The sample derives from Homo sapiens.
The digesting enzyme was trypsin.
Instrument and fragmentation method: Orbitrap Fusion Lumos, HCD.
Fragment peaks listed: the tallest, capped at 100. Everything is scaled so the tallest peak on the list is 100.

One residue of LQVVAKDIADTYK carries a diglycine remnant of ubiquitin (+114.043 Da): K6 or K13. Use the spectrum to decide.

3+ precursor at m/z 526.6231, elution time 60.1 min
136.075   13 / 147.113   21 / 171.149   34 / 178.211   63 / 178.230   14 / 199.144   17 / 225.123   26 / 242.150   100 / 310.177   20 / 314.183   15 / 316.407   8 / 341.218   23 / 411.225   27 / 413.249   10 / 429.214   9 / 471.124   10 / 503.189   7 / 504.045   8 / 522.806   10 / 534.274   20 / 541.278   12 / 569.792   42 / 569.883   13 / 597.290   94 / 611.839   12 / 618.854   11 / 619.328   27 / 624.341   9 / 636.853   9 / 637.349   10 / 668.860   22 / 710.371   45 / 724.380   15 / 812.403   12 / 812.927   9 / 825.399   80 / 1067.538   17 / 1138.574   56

The modification lies on K6, hence LQVVAK[GG]DIADTYK. The ions y(5) at 597.290, y(6) at 710.371 and y(7) at 825.399 fit K6 and not K13.

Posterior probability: 0.99
Peak assignments: 242.150 (b(2)); 597.290 (y(5)); 825.399 (y(7)); 1138.574 (y(9)); 710.371 (y(6)); 569.792 (y(9)++); 171.149 (internal VV-CO); 619.328 (y(10)++); 411.225 (y(3)); 225.123 (b(2)-NH3); 341.218 (b(3)); 668.860 (y(11)++); 147.113 (y(1)); 534.274 (y(8)++); 310.177 (y(2)); 1067.538 (y(8)); 199.144 (internal VV); 724.380 (y(12)-NH3++); 314.183 (internal AK[GG]); 136.075 (immonium Y); 413.249 (internal VAK[GG])